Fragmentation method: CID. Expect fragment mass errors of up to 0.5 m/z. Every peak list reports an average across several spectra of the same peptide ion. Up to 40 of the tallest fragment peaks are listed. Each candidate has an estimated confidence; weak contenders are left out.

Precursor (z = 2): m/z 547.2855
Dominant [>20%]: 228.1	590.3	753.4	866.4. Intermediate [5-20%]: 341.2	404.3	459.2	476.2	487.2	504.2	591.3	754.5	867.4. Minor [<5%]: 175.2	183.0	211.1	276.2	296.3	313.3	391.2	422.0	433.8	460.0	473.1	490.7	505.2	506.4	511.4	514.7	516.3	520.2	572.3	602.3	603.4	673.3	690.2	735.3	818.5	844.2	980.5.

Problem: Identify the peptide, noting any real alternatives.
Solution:
1) INIYGEQTR, probability 99%

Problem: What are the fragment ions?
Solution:
mz,ion
211.1,b2-NH3
228.1,b2
276.2,y2
341.2,b3
404.3,y3
433.8,y7^2
487.2,b4-NH3
490.7,y8^2
504.2,b4
505.2,b4 isotope
516.3,y4-NH3
572.3,y5-H2O
590.3,y5
591.3,y5 isotope
753.4,y6
754.5,y6 isotope
818.5,b7
866.4,y7
867.4,y7 isotope
980.5,y8

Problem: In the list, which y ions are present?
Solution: y2, y3, y5, y6, y7 and y8.